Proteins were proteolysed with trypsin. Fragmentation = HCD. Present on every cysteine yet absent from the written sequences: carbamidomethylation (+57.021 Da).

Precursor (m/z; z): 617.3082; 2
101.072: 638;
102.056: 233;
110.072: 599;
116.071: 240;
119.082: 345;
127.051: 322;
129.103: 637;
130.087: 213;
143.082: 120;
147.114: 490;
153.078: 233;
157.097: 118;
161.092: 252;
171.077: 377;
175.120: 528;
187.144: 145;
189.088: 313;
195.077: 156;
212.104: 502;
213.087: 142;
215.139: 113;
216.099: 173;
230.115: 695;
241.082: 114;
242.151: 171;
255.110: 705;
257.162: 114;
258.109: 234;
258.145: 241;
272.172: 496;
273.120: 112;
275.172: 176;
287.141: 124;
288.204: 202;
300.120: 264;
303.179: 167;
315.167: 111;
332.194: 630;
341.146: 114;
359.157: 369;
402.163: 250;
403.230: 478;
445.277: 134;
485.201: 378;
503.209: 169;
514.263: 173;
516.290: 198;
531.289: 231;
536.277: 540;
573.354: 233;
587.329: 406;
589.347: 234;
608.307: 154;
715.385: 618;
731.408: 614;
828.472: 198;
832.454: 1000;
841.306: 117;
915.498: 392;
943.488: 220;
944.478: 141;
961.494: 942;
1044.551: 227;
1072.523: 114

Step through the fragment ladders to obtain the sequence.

The precursor appears at m/z 617.3082 with charge 2+; its neutral mass is 1232.602 Da.

The y series goes from the C-terminus, and its starting value is water plus a proton (19.018):
y1 147.114: +128.096 = K
y2 275.172: +128.058 = Q
y3 332.194: +57.022 = G
y4 403.230: +71.036 = A
y5 531.289: +128.059 = Q
y7 731.408: +200.119 = a gap consistent with L/I + S, or T + V
y8 832.454: +101.046 = T
y9 961.494: +129.040 = E
Intact peptide (MH+) less the final y ion: 272.12 = a gap, left open

b-ion ladder, read starting at the N-terminus, from a single proton (1.007):
b ion 273.120: +272.113 = a gap, left open
b ion 402.163: +129.043 = E
b ion 503.209: +101.046 = T

Together the steps give [gap 272.113]ET[gap 200.119]QAGQK, with each open stretch written as its mass.

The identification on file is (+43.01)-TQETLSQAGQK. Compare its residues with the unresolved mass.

(+43.01)-TQ accounts for the 272.113 gap (calc. 272.112).
LS accounts for the 200.119 gap (calc. 200.116).
Calculated mass 1232.600 Da; observed 1232.602 Da.

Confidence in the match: very strong
Fragment annotation: 147.114 [y1]; 275.172 [y2]; 332.194 [y3]; 403.230 [y4]; 531.289 [y5]; 731.408 [y7]; 832.454 [y8]; 961.494 [y9]; 273.120 [b2]; 402.163 [b3]; 503.209 [b4]; 129.103 [y1-H2O]; 130.087 [y1-NH3]; 257.162 [y2-H2O]; 258.145 [y2-NH3]; 315.167 [y3-NH3]; 514.263 [y5-NH3]; 943.488 [y9-H2O]; 944.478 [y9-NH3]; 1072.523 [y10-NH3]; 536.277 [y10-H2O 2+]; 255.110 [b2-H2O]; 485.201 [b4-H2O]; 608.307 [prec-H2O 2+]; 187.144 [int(TL-CO)]; 215.139 [int(TL)]; 216.099 [int(SQ)]; 230.115 [int(QE-CO)]; 258.109 [int(QE)]; 341.146 [int(QET-H2O)]; 359.157 [int(QET)]; 101.072 [imm Q]; 102.056 [imm E]